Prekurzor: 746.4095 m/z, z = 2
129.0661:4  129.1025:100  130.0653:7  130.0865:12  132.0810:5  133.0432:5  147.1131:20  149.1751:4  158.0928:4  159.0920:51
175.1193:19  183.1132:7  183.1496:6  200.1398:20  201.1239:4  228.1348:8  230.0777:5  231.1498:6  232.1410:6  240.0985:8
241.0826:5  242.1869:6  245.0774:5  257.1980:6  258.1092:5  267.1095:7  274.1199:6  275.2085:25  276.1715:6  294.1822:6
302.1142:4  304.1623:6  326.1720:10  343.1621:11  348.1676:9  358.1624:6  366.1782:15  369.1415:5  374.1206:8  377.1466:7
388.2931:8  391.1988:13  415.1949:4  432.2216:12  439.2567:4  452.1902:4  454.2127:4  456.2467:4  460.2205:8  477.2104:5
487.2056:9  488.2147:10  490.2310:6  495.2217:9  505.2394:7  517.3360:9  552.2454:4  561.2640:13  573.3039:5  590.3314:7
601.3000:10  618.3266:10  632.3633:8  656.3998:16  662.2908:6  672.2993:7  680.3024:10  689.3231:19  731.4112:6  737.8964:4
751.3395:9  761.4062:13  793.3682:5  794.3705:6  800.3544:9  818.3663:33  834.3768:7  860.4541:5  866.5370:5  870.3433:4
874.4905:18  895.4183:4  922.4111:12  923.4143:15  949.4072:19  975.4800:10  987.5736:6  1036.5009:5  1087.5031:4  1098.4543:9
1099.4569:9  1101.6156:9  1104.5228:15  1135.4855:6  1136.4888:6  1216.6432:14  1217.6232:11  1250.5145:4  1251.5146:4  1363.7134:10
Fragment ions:
y1-H2O	129.1025
y1-NH3	130.0865
y1	147.1131
y2-H2O	257.1980
y2	275.2085
b2	276.1715
internal-DNL	343.1621
internal-IED	358.1624
internal-EDE	374.1206
internal-FDN	377.1466
y3	388.2931
b3	391.1988
internal-DNLI	456.2467
internal-IEDE	487.2056
b4-NH3	488.2147
internal-FDNL	490.2310
b4	505.2394
y4	517.3360
a5	590.3314
b5-NH3	601.3000
b5	618.3266
y5	632.3633
b6	731.4112
precursor-NH3^2	737.8964
y6	761.4062
b7	860.4541
y7	874.4905
b8	975.4800
y8	987.5736
b9-NH3	1087.5031
y9	1101.6156
b9	1104.5228
y10	1216.6432
y11	1363.7134
Interpretation: KFDNLIEDEIKK (99%)
Modified residues: none
Matched intensity: 42%
Backbone bonds with an ion: 11 of 11
From protein: Oxidoreductase, aldo/keto reductase family protein (HMPREF0397_1947, D5RFG2)
Species: Fusobacterium nucleatum
Precursor neutral mass: 1490.804 Da
Stretches of unproven order: none
Likely co-fragmented peptide: EVHEGQATMDWMEQEQER, charge 3, m/z 744.98; its peaks: y1 175.1193, y2 304.1623, b3 366.1782, y3 432.2216, b4 495.2217, b5 552.2454, y4 561.2640, b6 680.3024, y5 689.3231, b7 751.3395, y6 818.3663, y7 949.4072, b10 1098.4543, y8 1135.4855, y9 1250.5145

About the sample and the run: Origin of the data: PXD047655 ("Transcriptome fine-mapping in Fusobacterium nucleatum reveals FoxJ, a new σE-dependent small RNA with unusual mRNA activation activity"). The origin of the sample is Fusobacterium nucleatum subsp. nucleatum ATCC 23726. Sample details: strain: ATCC 23726; material: cells; genome: NZ_CP028109.1. Protease used: trypsin. For these measurements the instrument was Orbitrap Fusion and fragmentation was done by HCD.